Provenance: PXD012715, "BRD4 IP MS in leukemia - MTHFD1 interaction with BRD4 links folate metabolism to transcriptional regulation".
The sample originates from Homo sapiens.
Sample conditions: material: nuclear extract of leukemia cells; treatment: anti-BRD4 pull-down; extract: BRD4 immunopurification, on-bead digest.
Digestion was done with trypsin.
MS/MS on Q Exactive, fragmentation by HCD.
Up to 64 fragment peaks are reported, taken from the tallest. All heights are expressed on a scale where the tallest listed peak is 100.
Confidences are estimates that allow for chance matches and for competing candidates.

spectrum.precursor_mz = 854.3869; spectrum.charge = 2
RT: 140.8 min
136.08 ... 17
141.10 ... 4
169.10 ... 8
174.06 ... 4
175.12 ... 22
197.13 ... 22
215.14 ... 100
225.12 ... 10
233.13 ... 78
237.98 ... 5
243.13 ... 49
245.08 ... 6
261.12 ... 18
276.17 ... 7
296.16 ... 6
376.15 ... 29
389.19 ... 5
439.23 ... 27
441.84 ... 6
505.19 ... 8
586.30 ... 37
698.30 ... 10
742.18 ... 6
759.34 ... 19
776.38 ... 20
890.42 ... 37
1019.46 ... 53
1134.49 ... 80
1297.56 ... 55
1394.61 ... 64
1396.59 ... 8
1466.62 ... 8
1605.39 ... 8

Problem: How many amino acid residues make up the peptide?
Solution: Length: 13 residues.

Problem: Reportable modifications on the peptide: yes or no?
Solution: Yes, modified as follows: oxidation to kynurenine on W9.

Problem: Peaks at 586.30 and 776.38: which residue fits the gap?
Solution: With a residue mass of 190.07, tryptophan (W) with oxidation to kynurenine matches the gap of 190.08.

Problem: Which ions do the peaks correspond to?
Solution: 175.12 y1 +R | 276.17 y2 +T | 439.23 y3 +Y | 586.30 y4 +F | 776.38 y5 +W[Trp->Kynurenin] | 890.42 y6 +N | 1019.46 y7 +E | 1134.49 y8 +D | 1297.56 y9 +Y | 1394.61 y10 +P | 243.13 b2 +EL | 759.34 y5-17 | 225.12 b2-18 | 296.16 b3-18 | 215.14 a2 | 141.10 internal AP-28 | 169.10 internal AP | 233.13 internal PY-28 | 245.08 internal DE | 261.12 internal PY | 376.15 internal PYD | 505.19 internal PYDE | 136.08 immonium Y

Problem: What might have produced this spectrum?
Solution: ELAPYDENW[Trp->Kynurenin]FYTR (prob. 90%)

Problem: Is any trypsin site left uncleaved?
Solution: Missed cleavages: none.

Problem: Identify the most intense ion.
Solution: Peak m/z 215.14 -> a2: the first 2 residues (EL), charge 1+, minus CO.